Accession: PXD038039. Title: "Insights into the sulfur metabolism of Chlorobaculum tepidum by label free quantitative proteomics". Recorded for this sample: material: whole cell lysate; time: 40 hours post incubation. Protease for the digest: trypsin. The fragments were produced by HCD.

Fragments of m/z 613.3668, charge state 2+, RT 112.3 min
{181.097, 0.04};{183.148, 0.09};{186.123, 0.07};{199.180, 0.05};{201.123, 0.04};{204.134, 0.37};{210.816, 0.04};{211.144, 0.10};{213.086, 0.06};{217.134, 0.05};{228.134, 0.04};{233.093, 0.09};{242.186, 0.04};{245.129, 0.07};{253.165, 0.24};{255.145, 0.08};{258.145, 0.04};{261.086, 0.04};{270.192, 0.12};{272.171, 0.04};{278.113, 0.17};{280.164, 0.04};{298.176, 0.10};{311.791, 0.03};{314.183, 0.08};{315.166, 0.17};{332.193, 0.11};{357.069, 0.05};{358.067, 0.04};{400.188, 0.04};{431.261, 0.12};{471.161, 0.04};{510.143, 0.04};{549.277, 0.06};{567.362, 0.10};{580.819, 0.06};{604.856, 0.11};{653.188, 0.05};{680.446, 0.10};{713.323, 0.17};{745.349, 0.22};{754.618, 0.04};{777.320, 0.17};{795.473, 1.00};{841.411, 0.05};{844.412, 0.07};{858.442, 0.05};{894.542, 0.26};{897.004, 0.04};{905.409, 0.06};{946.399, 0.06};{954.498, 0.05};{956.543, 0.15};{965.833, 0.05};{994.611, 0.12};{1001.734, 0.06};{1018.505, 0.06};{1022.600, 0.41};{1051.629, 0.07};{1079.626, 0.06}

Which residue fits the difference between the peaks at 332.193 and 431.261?
The residue matching the gap of 99.068 is valine (V), residue mass 99.068.

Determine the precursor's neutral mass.
1224.719 Da, i.e. (m/z − 1.00728) × 2.

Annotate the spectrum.
ion	m/z
y2	204.134
y3	332.193
y4	431.261
y9	956.543
b2	270.192
b5	567.362
b6	680.446
b7	795.473
b8	894.542
b9	1022.600
b10	1079.626
y2-H2O	186.123
y3-H2O	314.183
y3-NH3	315.166
b2-NH3	253.165
a9	994.611
a10	1051.629
precursor-NH3++	604.856
internal SI	201.123
internal VQ	228.134
internal PSI-H2O	280.164
internal PSI	298.176

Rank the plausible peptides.
LRPSILDVQGK
Estimated confidence: confident

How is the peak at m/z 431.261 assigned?
m/z 431.261 is identified as y4, representing the last 4 residues (VQGK), charge 1+.

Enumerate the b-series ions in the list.
b2, b5, b6, b7, b8, b9 and b10.

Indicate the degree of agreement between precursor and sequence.
The m/z calculates to 613.3668, so the error is 0.0 ppm.